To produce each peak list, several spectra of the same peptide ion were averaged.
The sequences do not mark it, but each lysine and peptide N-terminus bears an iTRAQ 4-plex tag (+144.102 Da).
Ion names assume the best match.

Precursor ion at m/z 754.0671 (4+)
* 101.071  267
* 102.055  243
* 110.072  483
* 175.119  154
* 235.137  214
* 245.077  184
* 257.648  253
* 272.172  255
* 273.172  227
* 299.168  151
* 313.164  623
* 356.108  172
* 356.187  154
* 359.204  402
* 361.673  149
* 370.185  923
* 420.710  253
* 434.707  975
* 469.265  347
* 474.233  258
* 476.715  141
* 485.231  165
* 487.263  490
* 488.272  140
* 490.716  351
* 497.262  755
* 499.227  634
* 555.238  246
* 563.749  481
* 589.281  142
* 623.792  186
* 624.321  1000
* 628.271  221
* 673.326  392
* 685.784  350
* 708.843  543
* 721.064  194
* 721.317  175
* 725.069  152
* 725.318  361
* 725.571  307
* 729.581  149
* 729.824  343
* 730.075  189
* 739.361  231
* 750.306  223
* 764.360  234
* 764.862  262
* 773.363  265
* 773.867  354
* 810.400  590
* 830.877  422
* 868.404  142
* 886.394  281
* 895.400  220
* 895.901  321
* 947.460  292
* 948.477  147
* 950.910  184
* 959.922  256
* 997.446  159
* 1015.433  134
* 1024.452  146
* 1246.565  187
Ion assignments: 175.119 -> y1, 272.172 -> y2, 359.204 -> y3, 487.263 -> y4, 624.321 -> y5, 810.400 -> y6, 947.460 -> y7, 474.233 -> y7++, 589.281 -> y9++, 273.172 -> b1, 497.262 -> b3, 313.164 -> b4++, 739.361 -> b5, 370.185 -> b5++, 868.404 -> b6, 434.707 -> b6++, 997.446 -> b7, 499.227 -> b7++, 563.749 -> b8++, 628.271 -> b9++, 685.784 -> b10++, 750.306 -> b11++, 1246.565 -> y10-H3PO4, 623.792 -> y10-H3PO4++, 673.326 -> y11-H3PO4++, 708.843 -> y12-H3PO4++, 773.363 -> y13-H3PO4++, 830.877 -> y14-H3PO4++, 895.400 -> y15-H3PO4++, 959.922 -> y16-H3PO4++, 361.673 -> b5-NH3++, 490.716 -> b7-NH3++, 555.238 -> b8-NH3++, 469.265 -> a3, 245.077 -> internal ED, 101.071 -> imm Q, 102.055 -> imm E, 110.072 -> imm H, 488.272 -> y4 iso1, 773.867 -> y13-H3PO4++ iso1, 895.901 -> y15-H3PO4++ iso1, 948.477 -> y7 iso1
Peptide candidates:
#1 QSHQNEEEEDEAVS(ph)TEHWHQSPR - 0.85
#2 QSHQNEEEEDEAVST(ph)EHWHQSPR - 0.10
Same sequence; the site is what is uncertain.
Monoisotopic mass: 3012.2393 Da | Matched intensity: 77% | Bond coverage: 18 of 22

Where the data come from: Sample from Mus musculus. Ion dissociation was performed by HCD.